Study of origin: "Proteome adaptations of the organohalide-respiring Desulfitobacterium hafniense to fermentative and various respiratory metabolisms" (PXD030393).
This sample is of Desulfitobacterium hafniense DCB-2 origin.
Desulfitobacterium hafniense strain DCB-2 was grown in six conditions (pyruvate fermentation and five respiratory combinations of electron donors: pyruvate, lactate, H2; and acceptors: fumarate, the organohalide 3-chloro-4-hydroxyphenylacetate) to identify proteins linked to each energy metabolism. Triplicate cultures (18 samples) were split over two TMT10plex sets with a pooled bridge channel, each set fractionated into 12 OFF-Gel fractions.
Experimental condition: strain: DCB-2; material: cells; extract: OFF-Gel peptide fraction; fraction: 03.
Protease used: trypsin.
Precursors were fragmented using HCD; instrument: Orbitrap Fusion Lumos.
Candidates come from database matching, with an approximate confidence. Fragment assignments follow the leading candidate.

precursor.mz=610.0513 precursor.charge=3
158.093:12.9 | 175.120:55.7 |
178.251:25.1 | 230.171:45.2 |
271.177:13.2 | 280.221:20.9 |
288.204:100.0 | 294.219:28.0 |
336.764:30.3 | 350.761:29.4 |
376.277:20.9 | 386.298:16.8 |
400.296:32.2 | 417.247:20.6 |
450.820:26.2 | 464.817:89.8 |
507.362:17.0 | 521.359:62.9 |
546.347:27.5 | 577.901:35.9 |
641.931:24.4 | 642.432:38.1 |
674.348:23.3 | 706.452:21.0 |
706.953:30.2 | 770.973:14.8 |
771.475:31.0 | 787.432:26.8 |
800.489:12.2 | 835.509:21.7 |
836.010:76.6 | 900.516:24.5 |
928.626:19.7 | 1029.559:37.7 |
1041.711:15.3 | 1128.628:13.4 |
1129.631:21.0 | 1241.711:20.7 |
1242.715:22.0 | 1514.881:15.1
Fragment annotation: 175.120 -> y1 | 288.204 -> y2 | 417.247 -> y3 | 674.348 -> y5 | 787.432 -> y6 | 900.516 -> y7 | 1029.559 -> y8 | 1128.628 -> y9 | 1241.711 -> y10 | 294.219 -> b1²⁺ | 350.761 -> b2²⁺ | 400.296 -> b3²⁺ | 928.626 -> b4 | 464.817 -> b4²⁺ | 1041.711 -> b5 | 521.359 -> b5²⁺ | 577.901 -> b6²⁺ | 641.931 -> b7²⁺ | 706.452 -> b8²⁺ | 770.973 -> b9²⁺ | 158.093 -> y1-NH3 | 271.177 -> y2-NH3 | 230.171 -> whole tag | 642.432 -> b7²⁺ iso1 | 706.953 -> b8²⁺ iso1 | 1242.715 -> y10 iso1
Best candidate: (+229.16)-K(+229.16)LVELIQEEIR
Confidence: very strong
Calculated monoisotopic mass: 1827.1235 Da | Mass error: +4.7 ppm | Intensity explained: 70% | Bond coverage: 10 of 10 | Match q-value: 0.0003 | Protein match: DegV family protein (Dhaf_2746, B8FWG0) | Measured neutral mass: 1827.132 Da | Order not fixed by the main ion series: none